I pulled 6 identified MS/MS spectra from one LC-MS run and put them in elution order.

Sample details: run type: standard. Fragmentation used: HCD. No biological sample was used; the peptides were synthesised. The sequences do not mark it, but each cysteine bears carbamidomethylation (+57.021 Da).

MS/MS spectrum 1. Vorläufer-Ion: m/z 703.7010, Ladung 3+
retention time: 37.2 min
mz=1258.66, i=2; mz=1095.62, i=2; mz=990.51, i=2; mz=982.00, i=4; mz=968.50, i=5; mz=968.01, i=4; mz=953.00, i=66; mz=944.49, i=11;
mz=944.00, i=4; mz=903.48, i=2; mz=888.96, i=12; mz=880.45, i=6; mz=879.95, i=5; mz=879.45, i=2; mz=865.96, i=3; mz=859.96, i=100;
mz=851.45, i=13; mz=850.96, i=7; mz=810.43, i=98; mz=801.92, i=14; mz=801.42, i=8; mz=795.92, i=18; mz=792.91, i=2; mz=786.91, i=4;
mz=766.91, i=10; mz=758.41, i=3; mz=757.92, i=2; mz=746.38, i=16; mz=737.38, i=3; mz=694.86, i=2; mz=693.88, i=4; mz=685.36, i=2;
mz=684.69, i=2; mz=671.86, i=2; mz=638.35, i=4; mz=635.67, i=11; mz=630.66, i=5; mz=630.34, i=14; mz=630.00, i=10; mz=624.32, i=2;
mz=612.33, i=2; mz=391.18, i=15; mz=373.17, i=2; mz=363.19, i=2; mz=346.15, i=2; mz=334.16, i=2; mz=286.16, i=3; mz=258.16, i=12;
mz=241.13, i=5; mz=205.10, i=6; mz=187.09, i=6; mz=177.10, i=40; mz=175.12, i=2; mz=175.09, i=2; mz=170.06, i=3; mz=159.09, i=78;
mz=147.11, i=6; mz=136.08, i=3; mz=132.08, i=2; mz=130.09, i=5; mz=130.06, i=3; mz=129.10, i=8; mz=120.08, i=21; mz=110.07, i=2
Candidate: GFWVSEQYGRLRPGLSEK
Estimated confidence: fairly high
Order not shown by the fragments: E6-L15, S16-E17
Assigned peaks:
m/z 147.11: y1+
m/z 363.19: y3+
m/z 766.91: y13++
m/z 810.43: y14++
m/z 859.96: y15++
m/z 953.00: y16++
m/z 635.67: y16+++
m/z 684.69: y17+++
m/z 205.10: b2+
m/z 391.18: b3+
m/z 982.00: b17++
m/z 129.10: y1-H2O+
m/z 130.09: y1-NH3+
m/z 612.33: y6-H2O+
m/z 1095.62: y10-NH3+
m/z 693.88: y12-NH3++
m/z 757.92: y13-H2O++
m/z 758.41: y13-NH3++
m/z 801.42: y14-H2O++
m/z 801.92: y14-NH3++
m/z 850.96: y15-H2O++
m/z 851.45: y15-NH3++
m/z 944.00: y16-H2O++
m/z 944.49: y16-NH3++
m/z 187.09: b2-H2O+
m/z 177.10: a2+
m/z 258.16: internal WV-CO
m/z 286.16: internal WV
m/z 334.16: internal FW
m/z 120.08: imm. F
m/z 136.08: imm. Y
m/z 159.09: imm. W

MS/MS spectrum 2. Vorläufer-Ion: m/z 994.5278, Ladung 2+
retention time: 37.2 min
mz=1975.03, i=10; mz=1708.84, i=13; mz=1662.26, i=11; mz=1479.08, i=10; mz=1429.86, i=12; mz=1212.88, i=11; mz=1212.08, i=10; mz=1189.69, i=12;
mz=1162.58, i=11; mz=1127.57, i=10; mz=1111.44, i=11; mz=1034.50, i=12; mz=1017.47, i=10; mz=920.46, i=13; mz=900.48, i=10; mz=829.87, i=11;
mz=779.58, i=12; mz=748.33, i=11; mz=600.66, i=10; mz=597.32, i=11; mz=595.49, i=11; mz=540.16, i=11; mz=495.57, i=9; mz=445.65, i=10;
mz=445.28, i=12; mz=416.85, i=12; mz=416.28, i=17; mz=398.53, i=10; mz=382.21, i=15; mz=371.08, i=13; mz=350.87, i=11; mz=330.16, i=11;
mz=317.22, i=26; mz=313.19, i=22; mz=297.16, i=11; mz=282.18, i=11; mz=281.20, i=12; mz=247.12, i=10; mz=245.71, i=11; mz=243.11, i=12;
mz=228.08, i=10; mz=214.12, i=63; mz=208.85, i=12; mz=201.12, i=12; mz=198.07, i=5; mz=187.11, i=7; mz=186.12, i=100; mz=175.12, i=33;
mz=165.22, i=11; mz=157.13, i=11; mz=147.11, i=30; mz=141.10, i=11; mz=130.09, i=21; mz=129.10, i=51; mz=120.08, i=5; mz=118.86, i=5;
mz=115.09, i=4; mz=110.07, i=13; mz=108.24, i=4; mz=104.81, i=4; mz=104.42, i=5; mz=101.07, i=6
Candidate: NVVSLEALKNQCTDVGIK
Estimated confidence: fairly high
Order not shown by the fragments: N1-V2, S4-L8, Q11-D14, G16-I17
Assigned peaks:
m/z 147.11: y1+
m/z 317.22: y3+
m/z 416.28: y4+
m/z 920.46: y8+
m/z 1034.50: y9+
m/z 1162.58: y10+
m/z 214.12: b2+
m/z 313.19: b3+
m/z 129.10: y1-H2O+
m/z 130.09: y1-NH3+
m/z 1017.47: y9-NH3+
m/z 382.21: b4-H2O+
m/z 186.12: a2+
m/z 330.16: internal SLE
m/z 101.07: imm. Q

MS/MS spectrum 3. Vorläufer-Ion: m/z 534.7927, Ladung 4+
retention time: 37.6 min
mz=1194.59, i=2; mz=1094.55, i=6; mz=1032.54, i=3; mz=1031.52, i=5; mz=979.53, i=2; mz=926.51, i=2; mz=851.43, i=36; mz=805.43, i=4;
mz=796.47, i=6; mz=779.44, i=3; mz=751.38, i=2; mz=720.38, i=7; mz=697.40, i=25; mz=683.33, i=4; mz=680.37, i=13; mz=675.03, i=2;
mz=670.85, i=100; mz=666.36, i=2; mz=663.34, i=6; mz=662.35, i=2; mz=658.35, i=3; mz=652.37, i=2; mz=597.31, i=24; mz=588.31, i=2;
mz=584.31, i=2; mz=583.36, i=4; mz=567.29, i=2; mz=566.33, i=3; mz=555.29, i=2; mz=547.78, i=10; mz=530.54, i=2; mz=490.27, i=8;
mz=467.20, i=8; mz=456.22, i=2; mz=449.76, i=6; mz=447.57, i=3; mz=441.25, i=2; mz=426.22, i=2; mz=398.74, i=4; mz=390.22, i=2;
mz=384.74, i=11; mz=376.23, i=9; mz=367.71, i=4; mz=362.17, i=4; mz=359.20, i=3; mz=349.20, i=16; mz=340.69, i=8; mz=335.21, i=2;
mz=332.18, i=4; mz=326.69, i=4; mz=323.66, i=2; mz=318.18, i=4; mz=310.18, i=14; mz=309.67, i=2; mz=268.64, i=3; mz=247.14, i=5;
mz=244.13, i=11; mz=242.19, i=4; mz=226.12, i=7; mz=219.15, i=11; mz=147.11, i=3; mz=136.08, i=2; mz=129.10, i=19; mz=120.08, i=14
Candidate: LKINNNVFVDKPAFPEYK
Estimated confidence: high
Order not shown by the fragments: I3-N5, P12-A13, P15-E16
Assigned peaks:
m/z 147.11: y1+
m/z 310.18: y2+
m/z 268.64: y4++
m/z 683.33: y5+
m/z 851.43: y7+
m/z 426.22: y7++
m/z 979.53: y8+
m/z 490.27: y8++
m/z 1094.55: y9+
m/z 547.78: y9++
m/z 597.31: y10++
m/z 670.85: y11++
m/z 447.57: y11+++
m/z 720.38: y12++
m/z 675.03: y17+++
m/z 242.19: b2+
m/z 583.36: b5+
m/z 697.40: b6+
m/z 349.20: b6++
m/z 796.47: b7+
m/z 398.74: b7++
m/z 129.10: y1-H2O+
m/z 588.31: y10-H2O++
m/z 566.33: b5-NH3+
m/z 680.37: b6-NH3+
m/z 340.69: b6-NH3++
m/z 779.44: b7-NH3+
m/z 390.22: b7-NH3++
m/z 926.51: b8-NH3+
m/z 530.54: parent-NH3++++
m/z 219.15: internal VF-CO
m/z 244.13: internal DK
m/z 247.14: internal VF
m/z 362.17: internal FVD
m/z 456.22: internal INNN
m/z 120.08: imm. F
m/z 136.08: imm. Y

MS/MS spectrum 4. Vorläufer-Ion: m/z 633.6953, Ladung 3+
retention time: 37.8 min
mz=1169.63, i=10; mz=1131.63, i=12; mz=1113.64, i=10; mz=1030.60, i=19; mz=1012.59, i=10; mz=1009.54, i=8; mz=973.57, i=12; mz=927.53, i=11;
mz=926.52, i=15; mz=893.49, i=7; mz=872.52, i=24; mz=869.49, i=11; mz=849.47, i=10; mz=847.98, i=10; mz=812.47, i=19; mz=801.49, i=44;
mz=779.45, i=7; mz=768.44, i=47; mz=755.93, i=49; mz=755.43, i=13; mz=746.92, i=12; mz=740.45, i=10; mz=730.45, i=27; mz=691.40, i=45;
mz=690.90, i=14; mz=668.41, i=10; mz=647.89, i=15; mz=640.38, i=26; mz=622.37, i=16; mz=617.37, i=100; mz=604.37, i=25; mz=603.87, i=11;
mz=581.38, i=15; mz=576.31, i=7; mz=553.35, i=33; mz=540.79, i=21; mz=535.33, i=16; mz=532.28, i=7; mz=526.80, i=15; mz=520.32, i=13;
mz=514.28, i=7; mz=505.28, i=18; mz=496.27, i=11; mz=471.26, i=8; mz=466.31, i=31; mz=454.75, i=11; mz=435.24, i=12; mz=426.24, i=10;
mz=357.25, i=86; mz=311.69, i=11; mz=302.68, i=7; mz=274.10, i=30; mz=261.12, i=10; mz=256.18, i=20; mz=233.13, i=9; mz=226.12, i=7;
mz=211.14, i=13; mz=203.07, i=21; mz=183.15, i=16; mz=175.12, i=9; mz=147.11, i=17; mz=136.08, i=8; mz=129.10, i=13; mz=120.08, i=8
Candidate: RVPLSSQTGTAALPYPLK
Estimated confidence: high
Order not shown by the fragments: R1-V2, P3-L4, P16-L17
Assigned peaks:
m/z 147.11: y1+
m/z 357.25: y3+
m/z 520.32: y4+
m/z 617.37: y5+
m/z 730.45: y6+
m/z 801.49: y7+
m/z 872.52: y8+
m/z 973.57: y9+
m/z 1030.60: y10+
m/z 256.18: b2+
m/z 466.31: b4+
m/z 553.35: b5+
m/z 640.38: b6+
m/z 768.44: b7+
m/z 869.49: b8+
m/z 435.24: b8++
m/z 514.28: b10++
m/z 1169.63: b12+
m/z 129.10: y1-H2O+
m/z 1012.59: y10-H2O+
m/z 1113.64: y11-H2O+
m/z 120.08: b2-NH3++
m/z 535.33: b5-H2O+
m/z 622.37: b6-H2O+
m/z 311.69: b6-H2O++
m/z 426.24: b8-H2O++
m/z 454.75: b9-H2O++
m/z 1009.54: b10-H2O+
m/z 505.28: b10-H2O++
m/z 540.79: b11-H2O++
m/z 576.31: b12-H2O++
m/z 740.45: a7+
m/z 183.15: internal PL-CO
m/z 211.14: internal PL
m/z 233.13: internal PY-CO
m/z 261.12: internal PY
m/z 471.26: internal LPYP
m/z 136.08: imm. Y

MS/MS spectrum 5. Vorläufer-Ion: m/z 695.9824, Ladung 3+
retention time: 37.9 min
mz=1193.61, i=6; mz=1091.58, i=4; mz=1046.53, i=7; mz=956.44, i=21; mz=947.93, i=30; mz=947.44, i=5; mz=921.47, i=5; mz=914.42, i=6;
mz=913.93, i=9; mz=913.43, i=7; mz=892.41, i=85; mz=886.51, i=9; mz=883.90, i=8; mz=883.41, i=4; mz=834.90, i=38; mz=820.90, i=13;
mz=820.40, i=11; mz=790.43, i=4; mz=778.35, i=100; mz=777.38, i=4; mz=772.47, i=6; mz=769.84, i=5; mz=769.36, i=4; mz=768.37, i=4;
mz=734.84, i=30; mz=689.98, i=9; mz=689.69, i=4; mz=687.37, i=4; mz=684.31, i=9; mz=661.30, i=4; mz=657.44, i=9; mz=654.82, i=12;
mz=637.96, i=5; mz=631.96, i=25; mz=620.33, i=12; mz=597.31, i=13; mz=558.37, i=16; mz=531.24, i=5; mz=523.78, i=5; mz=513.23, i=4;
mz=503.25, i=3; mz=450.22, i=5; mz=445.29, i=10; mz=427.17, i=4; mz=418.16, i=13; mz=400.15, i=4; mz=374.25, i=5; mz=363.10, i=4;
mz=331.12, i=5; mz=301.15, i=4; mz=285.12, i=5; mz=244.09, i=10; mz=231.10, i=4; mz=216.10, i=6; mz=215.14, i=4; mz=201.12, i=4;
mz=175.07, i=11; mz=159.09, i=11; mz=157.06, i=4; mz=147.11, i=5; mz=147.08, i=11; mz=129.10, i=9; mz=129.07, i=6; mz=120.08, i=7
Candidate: SSQDLSCDFCNDVLARAK
Estimated confidence: high
Order not shown by the fragments: R16-A17
Assigned peaks:
m/z 147.11: y1+
m/z 374.25: y3+
m/z 445.29: y4+
m/z 558.37: y5+
m/z 657.44: y6+
m/z 772.47: y7+
m/z 886.51: y8+
m/z 1046.53: y9+
m/z 523.78: y9++
m/z 1193.61: y10+
m/z 597.31: y10++
m/z 654.82: y11++
m/z 734.84: y12++
m/z 778.35: y13++
m/z 834.90: y14++
m/z 892.41: y15++
m/z 956.44: y16++
m/z 637.96: y16+++
m/z 175.07: b2+
m/z 418.16: b4+
m/z 531.24: b5+
m/z 129.10: y1-H2O+
m/z 201.12: y2-NH3+
m/z 769.84: y13-NH3++
m/z 883.41: y15-H2O++
m/z 947.44: y16-H2O++
m/z 947.93: y16-NH3++
m/z 157.06: b2-H2O+
m/z 285.12: b3-H2O+
m/z 400.15: b4-H2O+
m/z 513.23: b5-H2O+
m/z 147.08: a2+
m/z 503.25: a5+
m/z 689.98: parent-H2O+++
m/z 216.10: internal SQ
m/z 244.09: internal QD
m/z 331.12: internal SQD
m/z 120.08: imm. F
m/z 883.90: y15-H2O++ iso1

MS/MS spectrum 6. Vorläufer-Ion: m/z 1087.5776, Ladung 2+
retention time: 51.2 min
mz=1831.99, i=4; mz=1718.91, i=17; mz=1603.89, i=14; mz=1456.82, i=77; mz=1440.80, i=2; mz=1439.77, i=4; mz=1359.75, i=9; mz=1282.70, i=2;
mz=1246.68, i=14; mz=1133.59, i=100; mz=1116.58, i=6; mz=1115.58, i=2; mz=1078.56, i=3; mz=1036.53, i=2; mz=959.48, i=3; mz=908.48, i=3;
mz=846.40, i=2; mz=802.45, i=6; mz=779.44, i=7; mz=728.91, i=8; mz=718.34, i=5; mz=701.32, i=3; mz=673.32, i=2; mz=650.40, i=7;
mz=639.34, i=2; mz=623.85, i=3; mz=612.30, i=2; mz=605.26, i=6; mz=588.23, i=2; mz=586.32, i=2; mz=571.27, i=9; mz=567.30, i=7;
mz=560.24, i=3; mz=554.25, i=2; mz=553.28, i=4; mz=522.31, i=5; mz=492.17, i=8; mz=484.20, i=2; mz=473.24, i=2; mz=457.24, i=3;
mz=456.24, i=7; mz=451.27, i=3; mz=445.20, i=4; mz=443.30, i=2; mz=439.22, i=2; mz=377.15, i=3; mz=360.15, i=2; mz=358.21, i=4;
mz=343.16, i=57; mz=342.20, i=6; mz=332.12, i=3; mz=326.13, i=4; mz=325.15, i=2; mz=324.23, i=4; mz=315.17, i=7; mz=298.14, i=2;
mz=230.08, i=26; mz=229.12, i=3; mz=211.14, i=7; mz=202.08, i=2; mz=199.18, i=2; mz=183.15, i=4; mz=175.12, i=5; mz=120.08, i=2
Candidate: NDLIDFPLLPQEEKAYIR
Estimated confidence: high
Order not shown by the fragments: N1-D2, P10-Q11, Y16-I17
Assigned peaks:
m/z 175.12: y1+
m/z 451.27: y3+
m/z 522.31: y4+
m/z 650.40: y5+
m/z 779.44: y6+
m/z 908.48: y7+
m/z 1133.59: y9+
m/z 567.30: y9++
m/z 1246.68: y10+
m/z 623.85: y10++
m/z 1359.75: y11+
m/z 1456.82: y12+
m/z 728.91: y12++
m/z 1603.89: y13+
m/z 802.45: y13++
m/z 1718.91: y14+
m/z 1831.99: y15+
m/z 230.08: b2+
m/z 343.16: b3+
m/z 456.24: b4+
m/z 571.27: b5+
m/z 718.34: b6+
m/z 1115.58: y9-H2O+
m/z 325.15: b3-H2O+
m/z 326.13: b3-NH3+
m/z 439.22: b4-NH3+
m/z 554.25: b5-NH3+
m/z 701.32: b6-NH3+
m/z 202.08: a2+
m/z 315.17: a3+
m/z 1078.56: parent-H2O++
m/z 183.15: internal PL-CO
m/z 211.14: internal PL
m/z 229.12: internal DL
m/z 324.23: internal PLL
m/z 342.20: internal DLI
m/z 358.21: internal FPL
m/z 360.15: internal DFP
m/z 473.24: internal IDFP
m/z 484.20: internal PQEE
m/z 612.30: internal PQEEK
m/z 120.08: imm. F